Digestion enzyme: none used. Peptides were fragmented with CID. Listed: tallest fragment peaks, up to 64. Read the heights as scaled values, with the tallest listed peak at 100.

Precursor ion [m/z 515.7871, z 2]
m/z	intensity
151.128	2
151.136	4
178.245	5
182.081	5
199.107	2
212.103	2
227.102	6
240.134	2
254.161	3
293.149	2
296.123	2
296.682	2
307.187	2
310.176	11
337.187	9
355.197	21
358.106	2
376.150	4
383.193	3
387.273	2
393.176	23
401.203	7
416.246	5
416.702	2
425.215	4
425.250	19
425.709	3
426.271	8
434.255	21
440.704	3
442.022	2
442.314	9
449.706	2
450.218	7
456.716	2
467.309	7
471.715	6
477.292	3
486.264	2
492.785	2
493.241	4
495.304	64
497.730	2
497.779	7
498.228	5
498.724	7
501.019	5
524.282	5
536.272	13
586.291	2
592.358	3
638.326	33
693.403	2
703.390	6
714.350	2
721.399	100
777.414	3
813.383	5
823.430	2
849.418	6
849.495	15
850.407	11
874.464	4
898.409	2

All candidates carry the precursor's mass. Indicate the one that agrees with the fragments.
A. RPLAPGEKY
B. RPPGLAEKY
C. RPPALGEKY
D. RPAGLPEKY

Chosen: D (RPAGLPEKY). b and y ions matched: 10 for A, 10 for B, 10 for C and 12 for D.

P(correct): 99%
Matched peaks:
mz,ion
182.08,y1
199.11,PE-CO internal
227.10,PE internal
254.16,b2
293.15,y2-NH3
296.68,b6^2
307.19,b3-H2O
310.18,y2
337.19,PEK-H2O internal
355.20,PEK internal
416.25,b8-H2O^2
425.25,b8^2
467.31,a5
477.29,b5-H2O
495.30,b5
536.27,y4
592.36,b6
693.40,a7
703.39,b7-H2O
721.40,b7
777.41,y7
849.50,b8
874.46,y8